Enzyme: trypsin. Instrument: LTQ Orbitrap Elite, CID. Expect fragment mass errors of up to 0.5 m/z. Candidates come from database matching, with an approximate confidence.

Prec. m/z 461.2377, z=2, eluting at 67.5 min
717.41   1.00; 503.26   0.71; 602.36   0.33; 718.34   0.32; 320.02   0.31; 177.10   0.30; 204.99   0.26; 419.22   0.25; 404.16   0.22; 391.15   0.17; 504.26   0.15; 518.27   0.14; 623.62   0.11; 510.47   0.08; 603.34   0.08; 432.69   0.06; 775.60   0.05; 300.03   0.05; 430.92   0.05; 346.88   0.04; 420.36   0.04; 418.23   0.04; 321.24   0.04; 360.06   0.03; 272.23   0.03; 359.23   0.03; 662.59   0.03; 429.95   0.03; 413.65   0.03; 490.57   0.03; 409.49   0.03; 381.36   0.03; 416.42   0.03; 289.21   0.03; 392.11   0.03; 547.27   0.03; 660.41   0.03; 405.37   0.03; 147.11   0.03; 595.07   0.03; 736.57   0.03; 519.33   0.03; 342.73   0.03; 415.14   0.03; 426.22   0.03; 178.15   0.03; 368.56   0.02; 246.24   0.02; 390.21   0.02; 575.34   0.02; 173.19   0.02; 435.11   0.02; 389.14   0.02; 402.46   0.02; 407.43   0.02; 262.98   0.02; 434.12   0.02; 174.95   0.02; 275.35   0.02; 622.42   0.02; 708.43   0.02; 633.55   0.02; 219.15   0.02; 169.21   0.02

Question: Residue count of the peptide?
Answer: Its length is 9 residues.

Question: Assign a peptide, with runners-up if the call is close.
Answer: GFDVVDAAK, 0.99

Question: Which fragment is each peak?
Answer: 147.11: y1+, 289.21: y3+, 404.16: y4+, 503.26: y5+, 602.36: y6+, 717.41: y7+, 204.99: b2+, 320.02: b3+, 419.22: b4+, 518.27: b5+, 177.10: a2+, 391.15: a4+, 420.36: b4+ isotope, 504.26: y5+ isotope, 519.33: b5+ isotope, 603.34: y6+ isotope, 718.34: y7+ isotope

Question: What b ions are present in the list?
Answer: b2, b3, b4 and b5.

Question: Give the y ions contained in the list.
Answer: y1, y3, y4, y5, y6 and y7.

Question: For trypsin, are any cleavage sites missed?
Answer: No.

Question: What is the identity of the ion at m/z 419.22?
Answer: The ion b4+ accounts for m/z 419.22: the first 4 residues (GFDV), charge 1+.